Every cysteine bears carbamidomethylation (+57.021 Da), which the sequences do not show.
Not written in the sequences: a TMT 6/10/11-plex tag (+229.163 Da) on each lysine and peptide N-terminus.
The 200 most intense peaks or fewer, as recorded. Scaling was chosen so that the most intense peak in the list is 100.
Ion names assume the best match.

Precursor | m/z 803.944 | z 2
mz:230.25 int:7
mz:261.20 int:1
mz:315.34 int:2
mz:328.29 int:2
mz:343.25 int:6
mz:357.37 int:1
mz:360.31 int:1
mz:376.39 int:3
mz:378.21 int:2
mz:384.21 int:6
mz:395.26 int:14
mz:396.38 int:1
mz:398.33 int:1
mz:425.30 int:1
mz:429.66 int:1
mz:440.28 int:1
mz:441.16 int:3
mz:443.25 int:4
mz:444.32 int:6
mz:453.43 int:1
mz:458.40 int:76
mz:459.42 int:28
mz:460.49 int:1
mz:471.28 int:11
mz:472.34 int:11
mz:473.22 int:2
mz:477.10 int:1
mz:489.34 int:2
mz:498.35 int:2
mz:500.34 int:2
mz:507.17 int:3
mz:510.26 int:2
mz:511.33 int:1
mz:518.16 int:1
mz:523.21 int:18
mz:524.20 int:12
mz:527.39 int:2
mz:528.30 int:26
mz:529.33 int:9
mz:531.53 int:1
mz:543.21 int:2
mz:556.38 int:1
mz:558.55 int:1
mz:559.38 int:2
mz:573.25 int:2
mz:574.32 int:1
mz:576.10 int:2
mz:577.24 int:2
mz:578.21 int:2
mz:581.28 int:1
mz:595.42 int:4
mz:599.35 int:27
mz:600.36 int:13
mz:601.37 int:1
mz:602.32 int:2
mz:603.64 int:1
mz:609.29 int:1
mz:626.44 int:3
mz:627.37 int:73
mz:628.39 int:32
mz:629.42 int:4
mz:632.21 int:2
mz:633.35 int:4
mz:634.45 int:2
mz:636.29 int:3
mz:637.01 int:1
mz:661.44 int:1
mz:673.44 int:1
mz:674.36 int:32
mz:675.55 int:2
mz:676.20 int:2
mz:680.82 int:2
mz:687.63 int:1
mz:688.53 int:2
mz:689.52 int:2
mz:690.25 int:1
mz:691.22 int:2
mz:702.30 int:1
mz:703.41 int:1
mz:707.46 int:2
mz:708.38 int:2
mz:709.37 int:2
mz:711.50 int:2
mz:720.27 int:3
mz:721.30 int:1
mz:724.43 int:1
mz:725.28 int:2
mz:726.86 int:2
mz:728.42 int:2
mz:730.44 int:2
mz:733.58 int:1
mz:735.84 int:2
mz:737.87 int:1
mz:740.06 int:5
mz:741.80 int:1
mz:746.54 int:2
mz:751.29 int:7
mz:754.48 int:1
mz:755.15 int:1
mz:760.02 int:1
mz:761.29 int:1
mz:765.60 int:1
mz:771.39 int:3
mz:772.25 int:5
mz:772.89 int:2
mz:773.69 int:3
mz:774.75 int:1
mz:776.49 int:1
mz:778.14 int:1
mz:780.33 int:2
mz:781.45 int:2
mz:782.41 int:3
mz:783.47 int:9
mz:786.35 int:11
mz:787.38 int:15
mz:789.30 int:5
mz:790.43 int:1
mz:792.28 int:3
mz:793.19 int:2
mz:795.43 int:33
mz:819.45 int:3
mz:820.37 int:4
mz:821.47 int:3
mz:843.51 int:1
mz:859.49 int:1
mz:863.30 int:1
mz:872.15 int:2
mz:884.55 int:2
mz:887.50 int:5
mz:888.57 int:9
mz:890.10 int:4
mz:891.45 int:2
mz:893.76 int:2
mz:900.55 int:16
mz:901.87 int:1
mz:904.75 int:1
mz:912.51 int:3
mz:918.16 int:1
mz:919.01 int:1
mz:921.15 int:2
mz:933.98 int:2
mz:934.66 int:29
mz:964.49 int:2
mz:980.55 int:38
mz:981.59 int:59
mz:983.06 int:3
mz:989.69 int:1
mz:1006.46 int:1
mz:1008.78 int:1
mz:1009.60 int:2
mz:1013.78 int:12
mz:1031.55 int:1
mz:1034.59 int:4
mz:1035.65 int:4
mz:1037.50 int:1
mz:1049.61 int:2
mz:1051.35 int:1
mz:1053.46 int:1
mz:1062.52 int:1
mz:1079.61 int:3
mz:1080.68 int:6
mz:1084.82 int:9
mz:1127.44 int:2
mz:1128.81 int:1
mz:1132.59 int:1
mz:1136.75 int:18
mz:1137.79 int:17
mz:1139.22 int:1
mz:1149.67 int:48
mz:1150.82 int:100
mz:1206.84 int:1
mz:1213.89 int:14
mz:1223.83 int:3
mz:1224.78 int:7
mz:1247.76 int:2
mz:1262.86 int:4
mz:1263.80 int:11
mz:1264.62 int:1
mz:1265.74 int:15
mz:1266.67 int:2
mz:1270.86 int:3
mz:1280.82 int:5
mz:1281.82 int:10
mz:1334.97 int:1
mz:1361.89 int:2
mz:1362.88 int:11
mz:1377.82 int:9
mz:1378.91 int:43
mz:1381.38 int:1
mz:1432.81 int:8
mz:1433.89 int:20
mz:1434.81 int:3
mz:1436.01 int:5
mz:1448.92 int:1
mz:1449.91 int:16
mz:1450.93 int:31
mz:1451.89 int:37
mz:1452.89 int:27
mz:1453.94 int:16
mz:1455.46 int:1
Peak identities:
458.40  y4
573.25  y5 +D
980.55  y8 +PYF
1079.61  y9 +V
1136.75  y10 +G
1223.83  y11 +S
1280.82  y12 +G
384.21  b2 +PG
471.28  b3 +S
528.30  b4 +G
627.37  b5 +V
887.50  b7 +PY
1034.59  b8 +F
1149.67  b9 +D
1361.89  b11 +LV
1432.81  b12 +A
328.29  y3-NH3
510.26  b4-H2O
443.25  a3
599.35  a5
459.42  y4 M+1
529.33  b4 M+1
628.39  b5 M+1
1137.79  y10 M+1
Proposed sequence: PGSGVPYFDLVAR
Posterior probability: 99%
Close rivals: -
Chemical formula: C72[13C]4H116N17[15N]O20 | Calculated mass: 1605.8718 Da | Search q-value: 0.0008 | From protein: Oligoendopeptidase f (PAPYR_5209, A0ABQ8UMJ6) | Species: Paratrimastix pyriformis

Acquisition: The sample originates from Paratrimastix pyriformis. Digestion enzyme: trypsin. Instrument: Orbitrap Fusion; fragmentation: CID. Low-resolution MS/MS; allow 0.5 m/z on fragment masses.